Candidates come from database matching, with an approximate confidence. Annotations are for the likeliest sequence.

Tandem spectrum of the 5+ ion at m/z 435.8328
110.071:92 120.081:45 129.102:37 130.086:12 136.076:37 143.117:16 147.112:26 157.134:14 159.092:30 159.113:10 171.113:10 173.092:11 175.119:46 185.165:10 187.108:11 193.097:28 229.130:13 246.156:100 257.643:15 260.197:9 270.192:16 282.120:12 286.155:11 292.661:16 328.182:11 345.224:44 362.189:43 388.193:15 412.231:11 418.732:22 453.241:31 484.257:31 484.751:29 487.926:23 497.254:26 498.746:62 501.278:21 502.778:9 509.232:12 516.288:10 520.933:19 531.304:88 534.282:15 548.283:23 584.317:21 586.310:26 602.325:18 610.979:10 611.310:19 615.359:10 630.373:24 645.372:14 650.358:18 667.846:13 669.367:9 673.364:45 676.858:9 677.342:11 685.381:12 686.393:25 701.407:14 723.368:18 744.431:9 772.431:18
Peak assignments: 175.119 y1 +R, 246.156 y2 +A, 345.224 y3 +V, 516.288 y5 +NG, 615.359 y6 +V, 686.393 y7 +A, 412.231 y8²⁺ +H, 484.257 y10²⁺ +GS, 270.192 b2 +RI, 586.310 b5 +NMA, 723.368 b6 +H, 362.189 b6²⁺, 418.732 b7²⁺ +L, 498.746 b8²⁺ +C[Carbamidomethyl], 548.283 b9²⁺ +V, 497.254 b13³⁺, 520.933 b14³⁺ +A, 610.979 b17³⁺ +VNG, 229.130 y2-NH3, 669.367 y7-NH3, 667.846 b12-H2O²⁺, 143.117 int. IG-CO, 171.113 int. IG, 282.120 int. GSH, 110.071 Imm-H, 611.310 b17³⁺ iso1
Leading candidate: RINMAHLC[Carbamidomethyl]VIGSHAVNGVAR
Match confidence: 0.99
Mods: carbamidomethylation on C8 | Monoisotopic mass: 2174.1313 Da | Share of listed intensity explained: 48% | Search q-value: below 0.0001 | Observed mass: 2174.128 Da | Order not shown by the fragments: R1-I2, N3-A5, G11-S12, N16-G17

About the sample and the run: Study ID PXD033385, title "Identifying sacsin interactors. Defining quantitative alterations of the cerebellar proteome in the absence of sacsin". The study covers Homo sapiens and Mus musculus. Conditions of this sample: strain: C57BL/6; material: cerebellum; genotype: Sacs knockout; extract: whole tissue lysate (8 M urea); method: Orbitrap Exploris 480. Protein cleavage by trypsin. The fragmentation method was HCD.